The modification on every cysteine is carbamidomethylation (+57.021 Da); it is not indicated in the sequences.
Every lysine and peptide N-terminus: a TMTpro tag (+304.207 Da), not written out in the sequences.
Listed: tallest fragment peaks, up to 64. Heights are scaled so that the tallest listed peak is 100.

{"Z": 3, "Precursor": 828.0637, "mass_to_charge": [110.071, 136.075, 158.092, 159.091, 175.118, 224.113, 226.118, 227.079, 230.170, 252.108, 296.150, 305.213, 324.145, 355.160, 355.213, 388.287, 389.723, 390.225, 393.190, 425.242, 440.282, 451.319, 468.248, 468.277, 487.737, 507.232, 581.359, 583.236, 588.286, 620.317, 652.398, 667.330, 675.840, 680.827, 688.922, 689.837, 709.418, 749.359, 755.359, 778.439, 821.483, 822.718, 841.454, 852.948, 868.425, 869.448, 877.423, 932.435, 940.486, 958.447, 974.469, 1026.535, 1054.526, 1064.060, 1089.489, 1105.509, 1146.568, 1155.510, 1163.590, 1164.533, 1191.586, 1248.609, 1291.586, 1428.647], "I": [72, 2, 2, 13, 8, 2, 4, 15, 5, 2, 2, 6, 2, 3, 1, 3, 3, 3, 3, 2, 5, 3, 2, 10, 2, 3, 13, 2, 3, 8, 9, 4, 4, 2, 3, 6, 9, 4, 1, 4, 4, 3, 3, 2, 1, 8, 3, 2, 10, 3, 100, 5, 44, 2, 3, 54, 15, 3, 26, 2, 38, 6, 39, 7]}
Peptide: YLAGCANHWMPQEINMSR (0.99)
PTMs: only the fixed ones | Theoretical neutral mass: 2481.1676 Da | Precursor mass error: +0.7 ppm | Backbone bonds with an ion: 16 of 17 | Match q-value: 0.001 | Residues the ladder does not order: M16-S17
Matched peaks: 110.071: Imm-H, 136.075: Imm-Y, 158.092: y1-17, 159.091: Imm-W, 175.118: y1, 224.113: internal-NH-28, 226.118: internal-PQ, 252.108: internal-NH, 296.150: internal-HW-28, 305.213: intact tag, 324.145: internal-HW, 355.160: internal-PQE, 393.190: y3, 440.282: a1, 468.277: b1, 487.737: y8^2+, 507.232: y4, 581.359: b2, 620.317: y5, 652.398: b3, 680.827: b9-17^2+, 709.418: b4, 749.359: y6, 841.454: a5, 869.448: b5, 877.423: y7, 940.486: b6, 974.469: y8, 1026.535: a7, 1054.526: b7, 1105.509: y9, 1163.590: a8, 1191.586: b8, 1291.586: y10, 1428.647: y11

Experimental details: Digest: trypsin. Spectrometer: Orbitrap Exploris 480. These are deconvoluted peaks, so an ion of higher charge, the precursor included, can appear at its 1+ m/z.